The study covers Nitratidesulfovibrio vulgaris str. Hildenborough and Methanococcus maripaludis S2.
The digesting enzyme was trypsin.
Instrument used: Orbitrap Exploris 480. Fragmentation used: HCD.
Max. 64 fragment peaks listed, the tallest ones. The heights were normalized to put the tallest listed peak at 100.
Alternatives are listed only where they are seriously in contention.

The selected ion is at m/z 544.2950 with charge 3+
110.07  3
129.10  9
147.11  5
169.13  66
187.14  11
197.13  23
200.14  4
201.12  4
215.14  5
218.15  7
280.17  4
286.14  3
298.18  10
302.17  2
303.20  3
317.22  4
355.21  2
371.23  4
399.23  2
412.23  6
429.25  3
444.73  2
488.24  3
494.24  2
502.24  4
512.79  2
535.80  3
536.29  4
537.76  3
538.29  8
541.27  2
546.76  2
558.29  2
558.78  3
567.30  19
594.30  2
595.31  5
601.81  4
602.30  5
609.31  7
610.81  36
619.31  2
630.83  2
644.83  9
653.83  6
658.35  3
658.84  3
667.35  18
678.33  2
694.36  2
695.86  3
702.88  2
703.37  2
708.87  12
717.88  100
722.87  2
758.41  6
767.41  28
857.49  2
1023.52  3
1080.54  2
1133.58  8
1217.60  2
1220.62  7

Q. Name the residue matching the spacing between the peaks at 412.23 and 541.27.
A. Observed difference: 129.04. Matching residue: glutamate (E). Residue mass: 129.04.

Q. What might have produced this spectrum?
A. PVTISPTTRHEGHAK
Conf.: very high
Competing matches: none

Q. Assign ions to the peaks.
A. 110.07 (imm H); 129.10 (y1-H2O); 147.11 (y1); 169.13 (a2); 187.14 (int TI-CO); 197.13 (b2); 200.14 (y2-H2O); 201.12 (y2-NH3); 215.14 (int TI); 218.15 (y2); 280.17 (b3-H2O); 286.14 (int SPT); 298.18 (b3); 302.17 (int TIS); 355.21 (y3); 412.23 (y4); 538.29 (p-H2O^3); 541.27 (y5); 558.29 (y10-H2O^2); 558.78 (y10-NH3^2); 567.30 (y10^2); 602.30 (y11-NH3^2); 610.81 (y11^2); 658.35 (y12-H2O^2); 658.84 (y12-NH3^2); 667.35 (y12^2); 678.33 (y6); 708.87 (y13-H2O^2); 717.88 (y13^2); 758.41 (y14-H2O^2); 767.41 (y14^2); 1133.58 (y10); 1220.62 (y11)